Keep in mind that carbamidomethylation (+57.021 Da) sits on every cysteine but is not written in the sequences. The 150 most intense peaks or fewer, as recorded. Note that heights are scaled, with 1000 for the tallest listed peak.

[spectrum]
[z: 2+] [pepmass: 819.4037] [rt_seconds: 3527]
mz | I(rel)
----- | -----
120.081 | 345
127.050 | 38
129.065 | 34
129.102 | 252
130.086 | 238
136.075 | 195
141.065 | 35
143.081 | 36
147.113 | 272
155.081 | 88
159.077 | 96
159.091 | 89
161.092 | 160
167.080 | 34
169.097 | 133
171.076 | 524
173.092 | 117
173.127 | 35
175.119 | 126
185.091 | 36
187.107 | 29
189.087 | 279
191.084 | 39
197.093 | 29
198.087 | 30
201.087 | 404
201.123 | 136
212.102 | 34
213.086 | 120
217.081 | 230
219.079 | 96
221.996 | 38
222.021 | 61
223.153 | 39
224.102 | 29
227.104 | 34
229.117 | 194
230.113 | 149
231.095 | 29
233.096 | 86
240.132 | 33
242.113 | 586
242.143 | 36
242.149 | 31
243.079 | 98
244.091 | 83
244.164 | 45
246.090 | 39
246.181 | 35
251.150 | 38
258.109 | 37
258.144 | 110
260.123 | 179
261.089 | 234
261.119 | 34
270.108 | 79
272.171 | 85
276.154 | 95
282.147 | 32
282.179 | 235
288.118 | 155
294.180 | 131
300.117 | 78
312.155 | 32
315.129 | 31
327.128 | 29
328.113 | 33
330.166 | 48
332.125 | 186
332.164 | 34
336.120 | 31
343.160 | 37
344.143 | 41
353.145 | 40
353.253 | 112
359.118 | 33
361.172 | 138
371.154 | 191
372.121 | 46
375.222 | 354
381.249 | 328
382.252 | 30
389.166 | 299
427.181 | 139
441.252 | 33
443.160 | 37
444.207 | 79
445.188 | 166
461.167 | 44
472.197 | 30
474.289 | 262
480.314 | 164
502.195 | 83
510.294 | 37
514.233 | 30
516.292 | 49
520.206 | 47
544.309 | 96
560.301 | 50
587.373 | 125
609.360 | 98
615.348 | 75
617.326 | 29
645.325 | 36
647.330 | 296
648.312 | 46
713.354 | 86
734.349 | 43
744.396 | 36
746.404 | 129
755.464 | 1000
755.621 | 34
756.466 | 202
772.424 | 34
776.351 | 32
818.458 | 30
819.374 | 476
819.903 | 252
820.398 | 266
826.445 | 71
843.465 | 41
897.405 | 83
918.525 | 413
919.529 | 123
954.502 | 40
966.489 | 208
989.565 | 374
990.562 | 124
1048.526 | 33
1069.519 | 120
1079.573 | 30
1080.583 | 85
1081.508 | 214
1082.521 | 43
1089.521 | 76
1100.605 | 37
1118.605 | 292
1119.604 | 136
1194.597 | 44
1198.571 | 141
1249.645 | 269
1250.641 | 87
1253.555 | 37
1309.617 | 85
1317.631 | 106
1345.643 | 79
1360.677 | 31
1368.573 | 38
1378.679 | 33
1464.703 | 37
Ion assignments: y1 147.113 | y2 276.154 | y3 375.222 | y4 474.289 | y5 587.373 | y7 755.464 | y8 918.525 | y9 989.565 | y10 1118.605 | y11 1249.645 | y12 1378.679 | b2 189.087 | b3 260.123 | b4 389.166 | b5 520.206 | y1-H2O 129.102 | y1-NH3 130.086 | y2-H2O 258.144 | y10-H2O 1100.605 | y12-H2O 1360.677 | b2-H2O 171.076 | b3-H2O 242.113 | b4-H2O 371.154 | b5-H2O 502.195 | a2 161.092 | a4 361.172 | int SA-H2O 141.065 | int SA 159.077 | int PA 169.097 | int AE-CO 173.092 | int AE 201.087 | int VE-CO 201.123 | int VE 229.117 | int EM-CO 233.096 | int EM-H2O 243.079 | int EM 261.089 | int SAE-H2O 270.108 | int PAL 282.179 | int SAE 288.118 | int AEM 332.125 | int PALV 381.249 | int AEME 461.167 | int PALVV 480.314 | int PALVVE 609.360 | Imm-Y 136.075 | int PALV M+1 382.252 | y7 M+1 756.466 | y8 M+1 919.529 | y9 M+1 990.562 | y10 M+1 1119.604 | y11 M+1 1250.641
Proposed sequence: TSAEMEAYPALVVEK
Match probability: 99%
Precursor error: -5.5 ppm | Bond coverage: 12 of 14 | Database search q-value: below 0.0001 | Organism: Mus musculus | Precursor neutral mass: 1636.793 Da | Order not fixed by the main ion series: T1-S2, P9-A10
Another precursor seems to contribute: GLREEQIQDEFFK [z=2] - y2 294.180 | y3 441.252 | b6 713.354 | b8 954.502 | b9 1069.519 | b10 1198.571 | b11 1345.643

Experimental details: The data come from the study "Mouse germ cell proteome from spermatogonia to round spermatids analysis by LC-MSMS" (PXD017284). Organism: Mus musculus. Sample conditions: material: male germ cells; time: round spermatids; fraction: fraction 1. The proteins underwent trypsin digestion. Instrument = Q Exactive HF; fragmentation = HCD.